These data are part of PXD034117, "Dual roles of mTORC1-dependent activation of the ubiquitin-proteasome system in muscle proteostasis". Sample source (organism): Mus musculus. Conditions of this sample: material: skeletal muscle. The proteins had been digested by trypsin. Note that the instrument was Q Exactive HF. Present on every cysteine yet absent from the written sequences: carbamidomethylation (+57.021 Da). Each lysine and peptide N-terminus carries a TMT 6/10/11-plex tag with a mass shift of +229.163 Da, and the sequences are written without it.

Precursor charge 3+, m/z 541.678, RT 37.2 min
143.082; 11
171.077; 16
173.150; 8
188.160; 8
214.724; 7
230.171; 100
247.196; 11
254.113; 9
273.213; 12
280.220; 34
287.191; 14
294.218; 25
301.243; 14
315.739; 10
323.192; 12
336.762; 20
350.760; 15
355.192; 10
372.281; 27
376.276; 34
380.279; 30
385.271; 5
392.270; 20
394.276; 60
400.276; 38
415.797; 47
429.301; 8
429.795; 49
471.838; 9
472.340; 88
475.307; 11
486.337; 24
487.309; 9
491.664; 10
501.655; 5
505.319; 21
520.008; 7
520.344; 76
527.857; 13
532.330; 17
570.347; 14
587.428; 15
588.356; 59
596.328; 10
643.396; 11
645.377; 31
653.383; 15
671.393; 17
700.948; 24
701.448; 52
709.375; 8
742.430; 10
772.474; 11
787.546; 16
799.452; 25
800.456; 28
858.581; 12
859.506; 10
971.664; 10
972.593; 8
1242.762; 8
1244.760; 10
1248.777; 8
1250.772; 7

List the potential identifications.
KLSAIM[+15.9949]EK
Reliability: very high

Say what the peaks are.
376.28 → y1
505.32 → y2
587.43 → b1
294.22 → b1++
350.76 → b2++
787.55 → b3
394.28 → b3++
858.58 → b4
429.80 → b4++
971.66 → b5
486.34 → b5++
487.31 → y2-H2O
588.36 → y3-CH4SO
772.47 → y5-CH4SO
859.51 → y6-CH4SO
972.59 → y7-CH4SO
385.27 → b3-H2O++
520.34 → prec-CH4SO+++
230.17 → whole tag

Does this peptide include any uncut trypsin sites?
1 altogether: after K1.